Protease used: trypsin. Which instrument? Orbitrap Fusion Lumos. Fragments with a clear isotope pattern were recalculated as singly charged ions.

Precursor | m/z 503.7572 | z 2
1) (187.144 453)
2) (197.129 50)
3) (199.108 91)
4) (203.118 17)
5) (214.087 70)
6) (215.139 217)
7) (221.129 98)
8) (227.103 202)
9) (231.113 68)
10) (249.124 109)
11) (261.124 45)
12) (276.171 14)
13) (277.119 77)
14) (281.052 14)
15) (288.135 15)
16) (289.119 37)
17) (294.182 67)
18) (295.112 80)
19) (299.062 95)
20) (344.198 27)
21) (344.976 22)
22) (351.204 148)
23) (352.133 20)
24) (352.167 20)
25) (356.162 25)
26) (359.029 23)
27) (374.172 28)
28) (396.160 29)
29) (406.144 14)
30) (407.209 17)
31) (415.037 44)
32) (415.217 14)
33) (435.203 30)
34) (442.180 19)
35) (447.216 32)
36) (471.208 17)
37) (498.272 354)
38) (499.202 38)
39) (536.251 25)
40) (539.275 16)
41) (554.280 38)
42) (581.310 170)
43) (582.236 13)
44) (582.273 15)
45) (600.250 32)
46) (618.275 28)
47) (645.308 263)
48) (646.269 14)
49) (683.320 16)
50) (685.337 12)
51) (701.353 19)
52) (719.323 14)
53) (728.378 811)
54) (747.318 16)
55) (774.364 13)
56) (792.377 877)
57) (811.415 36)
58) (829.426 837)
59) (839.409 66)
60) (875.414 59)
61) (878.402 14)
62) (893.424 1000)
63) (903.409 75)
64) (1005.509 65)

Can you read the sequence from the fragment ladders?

The precursor, m/z 503.7572 with charge state 2+, has neutral mass 1005.500 Da.

y-ion series, C-terminus onward, starting at 19.018 (water plus a proton):
y2 294.182: +275.164 = possibly F + K (order not shown)
y3 351.204: +57.022 = G
y4 498.272: +147.068 = F
y5 645.308: +147.036 = M(+15.99)
y6 792.377: +147.069 = F
y7 893.424: +101.047 = T
What remains between the final y ion and the whole peptide (MH+)? 113.08 = L/I

The steps fix LTFM(ox)FG[275.164], where a mass stands for residues that they leave open. L is written for L/I.

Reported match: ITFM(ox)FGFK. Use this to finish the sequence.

275.164: FK, 275.163 by calculation
The peptide's calculated mass is 1005.499 Da.

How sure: confident, 99%
Labelled peaks: 294.182 [y(2)] | 351.204 [y(3)] | 498.272 [y(4)] | 645.308 [y(5)] | 792.377 [y(6)] | 893.424 [y(7)] | 447.216 [y(7)++] | 215.139 [b(2)] | 276.171 [y(2)-H2O] | 581.310 [y(5)-CH4SO] | 728.378 [y(6)-CH4SO] | 829.426 [y(7)-CH4SO] | 875.414 [y(7)-H2O] | 415.217 [y(7)-CH4SO++] | 197.129 [b(2)-H2O] | 344.198 [b(3)-H2O] | 187.144 [a(2)] | 221.129 [int. TF-CO] | 231.113 [int. TF-H2O] | 249.124 [int. TF] | 295.112 [int. FM(ox)] | 352.133 [int. M(ox)FG] | 352.167 [int. FGF] | 396.160 [int. TFM(ox)] | 442.180 [int. FM(ox)F] | 499.202 [int. FM(ox)FG]